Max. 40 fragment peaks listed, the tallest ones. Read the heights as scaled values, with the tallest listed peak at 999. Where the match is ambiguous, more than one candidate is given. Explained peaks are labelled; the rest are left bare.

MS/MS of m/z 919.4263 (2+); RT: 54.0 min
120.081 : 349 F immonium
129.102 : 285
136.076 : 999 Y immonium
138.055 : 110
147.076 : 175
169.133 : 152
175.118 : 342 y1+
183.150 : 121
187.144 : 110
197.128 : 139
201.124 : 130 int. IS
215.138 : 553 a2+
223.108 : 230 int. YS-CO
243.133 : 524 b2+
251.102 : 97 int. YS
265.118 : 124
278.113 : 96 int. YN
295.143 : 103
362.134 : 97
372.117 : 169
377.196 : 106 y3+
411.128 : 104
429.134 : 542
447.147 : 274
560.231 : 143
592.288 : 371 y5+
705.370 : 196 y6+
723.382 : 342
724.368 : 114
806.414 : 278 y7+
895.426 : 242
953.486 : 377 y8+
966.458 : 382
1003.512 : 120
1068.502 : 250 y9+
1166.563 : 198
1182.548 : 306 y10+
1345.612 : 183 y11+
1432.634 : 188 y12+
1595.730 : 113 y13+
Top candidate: LEYSYNDFTISQMAR
P(correct): 99%
Monoisotopic mass: 1836.8352 Da
Explained intensity: 58%
Backbone bonds with an ion: 11 of 14
Neutral mass: 1836.838 Da

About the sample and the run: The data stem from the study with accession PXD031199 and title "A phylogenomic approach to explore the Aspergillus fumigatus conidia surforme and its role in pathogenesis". Recorded for this sample: material: conidial surface peptides (trypsin shaving); medium: potato dextrose agar. The proteins had been digested by trypsin. These spectra were measured on Q Exactive HF.